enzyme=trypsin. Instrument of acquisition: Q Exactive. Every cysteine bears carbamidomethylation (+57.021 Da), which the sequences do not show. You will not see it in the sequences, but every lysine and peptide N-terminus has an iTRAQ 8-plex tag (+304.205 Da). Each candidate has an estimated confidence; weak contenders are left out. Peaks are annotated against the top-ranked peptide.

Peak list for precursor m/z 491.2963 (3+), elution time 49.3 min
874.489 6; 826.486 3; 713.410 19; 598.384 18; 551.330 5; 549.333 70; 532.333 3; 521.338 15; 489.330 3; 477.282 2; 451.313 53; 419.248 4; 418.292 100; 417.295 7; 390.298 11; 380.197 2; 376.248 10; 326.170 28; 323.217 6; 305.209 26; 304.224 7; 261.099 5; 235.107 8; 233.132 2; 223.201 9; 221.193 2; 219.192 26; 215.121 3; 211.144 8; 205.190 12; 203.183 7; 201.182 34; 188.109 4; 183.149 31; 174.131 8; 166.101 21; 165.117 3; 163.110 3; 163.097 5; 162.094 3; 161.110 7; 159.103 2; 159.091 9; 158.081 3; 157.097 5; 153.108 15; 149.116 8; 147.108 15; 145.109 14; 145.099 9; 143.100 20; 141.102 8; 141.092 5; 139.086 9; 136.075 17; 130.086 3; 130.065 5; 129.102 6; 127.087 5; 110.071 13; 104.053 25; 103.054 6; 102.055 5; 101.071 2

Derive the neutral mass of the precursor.
It is 1470.867 Da, since (m/z − 1.00728) × 3 gives that value.

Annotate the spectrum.
451.31 y1; 598.38 y2; 713.41 y3; 826.49 y4; 418.29 b1; 549.33 b2; 874.49 b5; 390.30 a1; 521.34 a2; 326.17 PLD internal; 104.05 M immonium; 305.21 tag ion

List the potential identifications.
  LMPLDFK (secure)

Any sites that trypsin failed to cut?
No site was missed.

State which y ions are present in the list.
y1, y2, y3 and y4.

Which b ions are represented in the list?
b1, b2 and b5.